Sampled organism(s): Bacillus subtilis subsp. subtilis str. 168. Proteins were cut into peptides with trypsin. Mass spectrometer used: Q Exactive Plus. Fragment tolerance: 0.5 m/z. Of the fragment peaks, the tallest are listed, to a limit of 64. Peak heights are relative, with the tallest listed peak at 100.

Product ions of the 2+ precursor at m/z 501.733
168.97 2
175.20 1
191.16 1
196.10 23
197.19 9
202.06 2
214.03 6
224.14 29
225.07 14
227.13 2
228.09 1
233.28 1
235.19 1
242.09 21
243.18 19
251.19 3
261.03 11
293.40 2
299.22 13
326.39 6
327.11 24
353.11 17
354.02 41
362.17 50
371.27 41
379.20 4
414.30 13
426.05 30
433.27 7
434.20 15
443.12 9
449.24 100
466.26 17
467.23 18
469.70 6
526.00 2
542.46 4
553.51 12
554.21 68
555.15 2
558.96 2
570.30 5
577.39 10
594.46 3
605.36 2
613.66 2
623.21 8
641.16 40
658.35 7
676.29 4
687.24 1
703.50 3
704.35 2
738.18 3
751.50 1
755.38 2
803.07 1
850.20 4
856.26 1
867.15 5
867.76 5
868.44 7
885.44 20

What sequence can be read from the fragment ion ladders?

Neutral mass 1001.451 Da (precursor m/z 501.733, 2+).

The y series is read from the C-terminus and starts from water plus a proton (19.018):
y(n) 362.17: +343.15 = a gap of unknown composition
y(n) 449.24: +87.07 = S
y(n) 577.39: +128.15 = K/Q
y(n) 676.29: +98.90 = V
MH+ - last y ion: 326.17 = possibly Y + Y

The b series goes from the N-terminus, and its starting value is a proton (1.007):
b2 327.11: +326.10 = possibly Y + Y
b3 426.05: +98.94 = V
b4 554.21: +128.16 = K/Q
b5 641.16: +86.95 = S
b6 738.18: +97.02 = P
b7 885.44: +147.26 = possibly F, or M(+15.99)
Spacing between the final b ion and MH+ minus water: 99.01 = V

Together the steps give {326.10}V(K/Q)SP{147.26}V, with each open stretch written as its mass.

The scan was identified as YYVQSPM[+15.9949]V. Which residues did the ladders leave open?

326.10 = YY (calculated 326.127)
147.26 = M[+15.9949] (calculated 147.035)
Calculated mass 1001.453 Da; observed 1001.451 Da.

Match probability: 99%
Fragment annotation: 449.24 = y4+; 554.21 = b4+; 362.17 = y3+; 641.16 = b5+; 426.05 = b3+; 327.11 = b2+; 885.44 = b7+; 299.22 = a2+; 577.39 = y5+; 623.21 = b5-H2O+; 868.44 = b7-NH3+; 658.35 = y6-H2O+; 676.29 = y6+; 738.18 = b6+; 555.15 = b4+ 13C